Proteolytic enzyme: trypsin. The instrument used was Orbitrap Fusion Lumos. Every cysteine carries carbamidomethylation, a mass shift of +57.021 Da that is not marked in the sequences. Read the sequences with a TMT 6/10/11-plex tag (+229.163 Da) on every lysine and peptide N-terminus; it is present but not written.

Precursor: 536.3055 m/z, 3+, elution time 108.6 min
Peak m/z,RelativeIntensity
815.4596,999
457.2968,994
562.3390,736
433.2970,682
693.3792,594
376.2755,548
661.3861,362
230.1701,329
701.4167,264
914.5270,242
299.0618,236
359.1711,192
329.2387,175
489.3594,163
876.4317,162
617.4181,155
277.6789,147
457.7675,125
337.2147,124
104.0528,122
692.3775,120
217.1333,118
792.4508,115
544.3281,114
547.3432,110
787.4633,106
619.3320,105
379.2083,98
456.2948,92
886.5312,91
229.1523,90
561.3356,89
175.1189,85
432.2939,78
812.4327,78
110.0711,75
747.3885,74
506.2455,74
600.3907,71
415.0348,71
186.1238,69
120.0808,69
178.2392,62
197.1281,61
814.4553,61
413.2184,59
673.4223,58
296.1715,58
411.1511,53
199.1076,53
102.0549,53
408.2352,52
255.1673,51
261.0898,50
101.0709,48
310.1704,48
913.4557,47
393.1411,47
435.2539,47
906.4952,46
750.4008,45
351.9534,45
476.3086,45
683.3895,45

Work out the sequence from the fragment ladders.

In neutral form, the 3+ precursor at m/z 536.3055 has a mass of 1605.895 Da.

y ladder, starting at 19.018 for water plus a proton, read from the C-terminus:
y1 376.2755: +357.2577 = K(+229.16)
y2 433.2970: +57.0215 = G
y3 562.3390: +129.0420 = E
y4 693.3792: +131.0402 = M
y5 792.4508: +99.0716 = V
y6 906.4952: +114.0444 = N
Subtract the last y ion from the whole peptide (MH+): 700.41 = a gap, left open

b ions in order from the N-terminus, measured from a proton (1.007):
b1 329.2387: +328.2314 = V with the terminal +229.16
b2 457.2968: +128.0581 = Q
b4 701.4167: +244.1199 = perhaps F + P, or L/I + M (order unknown)
b5 815.4596: +114.0429 = N
b6 914.5270: +99.0674 = V

Putting the steps together: VQ[244.1199 Da]NVMEGK. This is not a full sequence.

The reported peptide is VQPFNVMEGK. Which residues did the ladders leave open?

- PF: calculated 244.121, observed 244.1199
Its calculated mass is 1605.895 Da, and the precursor gives 1605.895.

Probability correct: 99%
Peaks accounted for:
ion	m/z
y1	376.2755
y2	433.2970
y3	562.3390
y4	693.3792
y5	792.4508
y6	906.4952
b1	329.2387
b2	457.2968
b4	701.4167
b5	815.4596
b6	914.5270
y3-H2O	544.3281
a4	673.4223
a5	787.4633
a6	886.5312
int ME	261.0898
int PFN	359.1711
imm Q	101.0709
imm E	102.0549
imm M	104.0528
imm F	120.0808
cleaved tag	230.1701